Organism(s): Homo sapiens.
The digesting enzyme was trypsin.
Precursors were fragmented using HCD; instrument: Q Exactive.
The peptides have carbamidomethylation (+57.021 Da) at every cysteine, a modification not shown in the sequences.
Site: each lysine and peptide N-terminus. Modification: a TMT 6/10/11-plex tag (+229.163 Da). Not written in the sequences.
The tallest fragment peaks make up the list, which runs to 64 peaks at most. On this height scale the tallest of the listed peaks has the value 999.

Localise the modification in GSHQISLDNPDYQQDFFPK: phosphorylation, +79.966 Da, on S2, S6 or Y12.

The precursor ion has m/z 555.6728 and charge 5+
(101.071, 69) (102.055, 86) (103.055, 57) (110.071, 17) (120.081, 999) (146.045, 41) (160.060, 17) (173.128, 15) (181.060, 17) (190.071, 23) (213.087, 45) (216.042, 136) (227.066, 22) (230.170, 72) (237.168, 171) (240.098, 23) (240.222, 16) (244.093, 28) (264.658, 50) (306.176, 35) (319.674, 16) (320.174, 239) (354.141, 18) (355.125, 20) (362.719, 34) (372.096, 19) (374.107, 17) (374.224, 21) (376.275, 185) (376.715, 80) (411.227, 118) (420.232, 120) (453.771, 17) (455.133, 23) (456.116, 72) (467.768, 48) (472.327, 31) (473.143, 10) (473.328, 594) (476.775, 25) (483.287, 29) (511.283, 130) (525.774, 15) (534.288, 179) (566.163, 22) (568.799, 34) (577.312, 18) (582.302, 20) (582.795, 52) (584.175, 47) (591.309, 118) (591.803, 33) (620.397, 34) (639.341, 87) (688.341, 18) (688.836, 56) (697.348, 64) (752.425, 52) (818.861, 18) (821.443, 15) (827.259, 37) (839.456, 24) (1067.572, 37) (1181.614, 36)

The modification is located at Y12, i.e. GSHQISLDNPDY[Phospho]QQDFFPK. Take b(6)++ at 420.232, b(8)++ at 534.288 and b(9)++ at 591.309: this evidence fits Y12 and not S6. Putting the modification on Y12 matches b(4)++ at 320.174, b(3) at 511.283 and b(8)++ at 534.288; putting it on S2 does not.

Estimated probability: 0.99
Marked peaks:
  376.275 y(1)
  473.328 y(2)
  237.168 y(2)++
  620.397 y(3)
  374.224 b(2)
  511.283 b(3)
  639.341 b(4)
  320.174 b(4)++
  752.425 b(5)
  376.715 b(5)++
  839.456 b(6)
  420.232 b(6)++
  476.775 b(7)++
  1067.572 b(8)
  534.288 b(8)++
  1181.614 b(9)
  591.309 b(9)++
  697.348 b(11)++
  818.861 b(12)++
  821.443 b(6)-H2O
  411.227 b(6)-H2O++
  467.768 b(7)-H2O++
  525.774 b(8)-NH3++
  582.302 b(9)-H2O++
  582.795 b(9)-NH3++
  688.341 b(11)-H2O++
  688.836 b(11)-NH3++
  483.287 a(3)
  213.087 internal-PD
  244.093 internal-QD
  372.096 internal-Y[Phospho]Q
  456.116 internal-PDY[Phospho]
  584.175 internal-PDY[Phospho]Q
  827.259 internal-PDY[Phospho]QQD
  101.071 imm Q
  110.071 imm H
  120.081 imm F
  216.042 imm Y(ph)
  230.170 whole tag